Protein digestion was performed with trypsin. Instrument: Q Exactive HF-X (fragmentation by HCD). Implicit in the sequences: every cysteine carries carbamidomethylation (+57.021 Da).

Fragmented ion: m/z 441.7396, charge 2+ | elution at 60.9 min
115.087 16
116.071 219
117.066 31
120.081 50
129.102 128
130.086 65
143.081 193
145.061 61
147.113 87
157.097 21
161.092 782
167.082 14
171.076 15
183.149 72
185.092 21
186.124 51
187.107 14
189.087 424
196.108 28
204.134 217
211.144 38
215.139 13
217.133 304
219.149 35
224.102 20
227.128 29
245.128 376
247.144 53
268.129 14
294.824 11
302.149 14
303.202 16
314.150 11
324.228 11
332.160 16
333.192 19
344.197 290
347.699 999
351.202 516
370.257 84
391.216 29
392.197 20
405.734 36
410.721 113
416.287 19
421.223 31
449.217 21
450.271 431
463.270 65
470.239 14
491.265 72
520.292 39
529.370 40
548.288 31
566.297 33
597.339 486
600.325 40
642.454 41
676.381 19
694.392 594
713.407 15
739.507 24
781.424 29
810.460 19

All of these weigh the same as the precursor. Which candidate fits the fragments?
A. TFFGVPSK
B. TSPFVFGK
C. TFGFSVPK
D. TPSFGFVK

The answer is B, TSPFVFGK. Ion matches (b and y): 3 for A, 10 for B, 3 for C and 5 for D.

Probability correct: 0.99
Matched peaks: y1 147.11; y2 204.13; y3 351.20; y4 450.27; y5 597.34; y6 694.39; y6 2+ 347.70; y7 781.42; y7 2+ 391.22; b2 189.09; y1-H2O 129.10; y1-NH3 130.09; y2-H2O 186.12; y2-NH3 187.11; y3-H2O 333.19; b2-H2O 171.08; b3-H2O 268.13; a2 161.09; SP-CO internal 157.10; SP-H2O internal 167.08; SP internal 185.09; PF-CO internal 217.13; FV-CO internal 219.15; PF internal 245.13; FV internal 247.14; SPF-H2O internal 314.15; SPF internal 332.16; PFV internal 344.20; PFVF internal 491.27; PFVFG internal 548.29; immonium F 120.08